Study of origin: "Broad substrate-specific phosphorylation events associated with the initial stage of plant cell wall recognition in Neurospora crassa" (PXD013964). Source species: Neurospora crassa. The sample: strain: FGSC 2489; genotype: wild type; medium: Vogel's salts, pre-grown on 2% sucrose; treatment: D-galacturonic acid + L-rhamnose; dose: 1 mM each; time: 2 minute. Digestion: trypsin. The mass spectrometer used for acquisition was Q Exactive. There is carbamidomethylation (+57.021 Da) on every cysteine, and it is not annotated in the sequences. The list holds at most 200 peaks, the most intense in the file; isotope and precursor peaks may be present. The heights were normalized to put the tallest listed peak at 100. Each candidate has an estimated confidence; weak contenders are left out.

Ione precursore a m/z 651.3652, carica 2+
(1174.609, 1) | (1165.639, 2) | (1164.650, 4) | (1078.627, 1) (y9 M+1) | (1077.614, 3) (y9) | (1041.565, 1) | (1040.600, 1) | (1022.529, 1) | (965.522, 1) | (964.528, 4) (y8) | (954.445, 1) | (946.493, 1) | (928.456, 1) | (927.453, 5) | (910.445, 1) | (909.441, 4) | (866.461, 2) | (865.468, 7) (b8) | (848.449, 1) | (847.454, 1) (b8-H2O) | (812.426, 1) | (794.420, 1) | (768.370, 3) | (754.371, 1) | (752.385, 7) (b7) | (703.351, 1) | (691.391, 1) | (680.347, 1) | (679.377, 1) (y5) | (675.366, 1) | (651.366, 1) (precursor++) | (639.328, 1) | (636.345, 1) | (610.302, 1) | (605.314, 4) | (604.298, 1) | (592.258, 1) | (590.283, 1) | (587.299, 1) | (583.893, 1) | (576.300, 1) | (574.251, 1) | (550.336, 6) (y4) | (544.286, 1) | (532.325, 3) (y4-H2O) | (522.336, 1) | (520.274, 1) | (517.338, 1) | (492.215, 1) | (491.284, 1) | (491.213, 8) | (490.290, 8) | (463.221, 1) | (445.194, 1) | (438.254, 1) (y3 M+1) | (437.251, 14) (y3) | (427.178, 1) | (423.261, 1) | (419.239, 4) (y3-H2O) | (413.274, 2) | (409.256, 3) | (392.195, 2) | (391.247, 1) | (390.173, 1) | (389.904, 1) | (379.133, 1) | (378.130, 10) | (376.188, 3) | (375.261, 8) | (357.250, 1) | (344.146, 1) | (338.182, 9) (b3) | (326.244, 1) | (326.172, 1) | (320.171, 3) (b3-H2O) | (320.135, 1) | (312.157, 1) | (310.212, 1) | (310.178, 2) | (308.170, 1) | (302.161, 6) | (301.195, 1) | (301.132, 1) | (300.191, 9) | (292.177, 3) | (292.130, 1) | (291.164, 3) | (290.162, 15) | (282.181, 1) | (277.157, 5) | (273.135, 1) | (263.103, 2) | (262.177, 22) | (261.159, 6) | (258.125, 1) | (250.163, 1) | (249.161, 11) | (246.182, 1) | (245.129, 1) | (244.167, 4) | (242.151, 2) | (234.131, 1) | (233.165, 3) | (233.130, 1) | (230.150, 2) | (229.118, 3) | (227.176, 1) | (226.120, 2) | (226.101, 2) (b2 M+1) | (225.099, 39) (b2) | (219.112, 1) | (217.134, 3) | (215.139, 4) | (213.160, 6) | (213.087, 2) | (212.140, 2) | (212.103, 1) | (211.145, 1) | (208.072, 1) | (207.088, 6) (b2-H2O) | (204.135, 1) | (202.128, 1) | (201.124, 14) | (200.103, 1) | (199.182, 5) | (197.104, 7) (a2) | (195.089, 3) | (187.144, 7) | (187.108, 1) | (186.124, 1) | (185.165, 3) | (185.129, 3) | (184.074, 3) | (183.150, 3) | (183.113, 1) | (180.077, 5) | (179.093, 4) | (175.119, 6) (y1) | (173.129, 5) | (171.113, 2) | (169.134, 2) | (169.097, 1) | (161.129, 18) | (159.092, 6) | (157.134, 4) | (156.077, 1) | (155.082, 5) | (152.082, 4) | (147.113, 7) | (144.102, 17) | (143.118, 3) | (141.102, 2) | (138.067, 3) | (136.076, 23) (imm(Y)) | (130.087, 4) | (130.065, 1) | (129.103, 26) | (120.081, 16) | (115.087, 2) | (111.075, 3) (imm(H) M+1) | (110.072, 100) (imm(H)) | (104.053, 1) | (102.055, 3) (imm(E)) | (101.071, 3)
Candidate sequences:
1. SHLTALELYVR - 85%
2. HSLTALELYVR - 5%
The peaks leave doubt about the order of one residue pair.
Modified residues: none
Elemental formula: C59H96N16O17
Share of listed intensity explained: 37%
Bonds covered: 6 of 10
From protein: VPS9 domain-containing protein (NCU02048, Q7SF30)
Species: Neurospora crassa
Peptide ends: one end was not made by the enzyme
Residues the ladder does not order: S1-H2, T4-L6, Y9-V10